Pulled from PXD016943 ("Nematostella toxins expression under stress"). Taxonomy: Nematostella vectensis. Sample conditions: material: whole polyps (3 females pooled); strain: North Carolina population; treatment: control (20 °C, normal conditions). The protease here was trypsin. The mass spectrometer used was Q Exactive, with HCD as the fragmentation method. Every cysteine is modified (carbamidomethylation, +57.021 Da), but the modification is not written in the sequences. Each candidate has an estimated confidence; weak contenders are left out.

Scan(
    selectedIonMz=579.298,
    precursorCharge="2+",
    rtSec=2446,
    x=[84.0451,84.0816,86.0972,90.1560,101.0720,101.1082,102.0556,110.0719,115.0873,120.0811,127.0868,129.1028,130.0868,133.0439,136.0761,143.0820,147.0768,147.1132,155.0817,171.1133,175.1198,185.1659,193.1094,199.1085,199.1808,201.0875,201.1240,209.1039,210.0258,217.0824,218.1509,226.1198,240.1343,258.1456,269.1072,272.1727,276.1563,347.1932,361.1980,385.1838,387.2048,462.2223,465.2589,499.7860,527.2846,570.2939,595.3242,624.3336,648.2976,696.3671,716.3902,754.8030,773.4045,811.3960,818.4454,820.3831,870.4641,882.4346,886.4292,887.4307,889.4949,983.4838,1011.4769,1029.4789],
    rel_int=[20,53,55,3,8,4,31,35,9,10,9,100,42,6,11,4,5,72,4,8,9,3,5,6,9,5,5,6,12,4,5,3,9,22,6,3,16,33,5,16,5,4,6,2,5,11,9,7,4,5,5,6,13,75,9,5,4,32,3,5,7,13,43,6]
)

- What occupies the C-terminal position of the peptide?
  Residue: lysine (K).

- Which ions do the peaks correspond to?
  y1-H2O at 129.1028; b7 at 811.3960; y1 at 147.1132; imm L/I at 86.0972; imm K-NH3 at 84.0816; b9 at 1011.4769; y1-NH3 at 130.0868; y3 at 347.1932; b8 at 882.4346; imm E at 102.0556; y2-H2O at 258.1456; imm E-H2O at 84.0451; b3 at 385.1838; y2 at 276.1563; a9 at 983.4838; y7 at 773.4045; precursor-H2O++ at 570.2939; b5 at 595.3242; y8++ at 465.2589; b6 at 696.3671; a2 at 201.0875; y7++ at 387.2048; imm K at 101.1082; int TD at 217.0824; y4 at 462.2223

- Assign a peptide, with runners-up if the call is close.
  * [Acetyl]-GERPLTDAEK 0.99

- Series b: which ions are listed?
  b3, b5, b6, b7, b8 and b9.

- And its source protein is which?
  Alpha-1,4 glucan phosphorylase (NEMVEDRAFT_v1g246875, A7SR65), residues 2 to 11.

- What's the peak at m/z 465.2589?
  Peak at m/z 465.2589, assigned y8++: the last 8 residues (RPLTDAEK), charge 2+.

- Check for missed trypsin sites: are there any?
  No site was missed.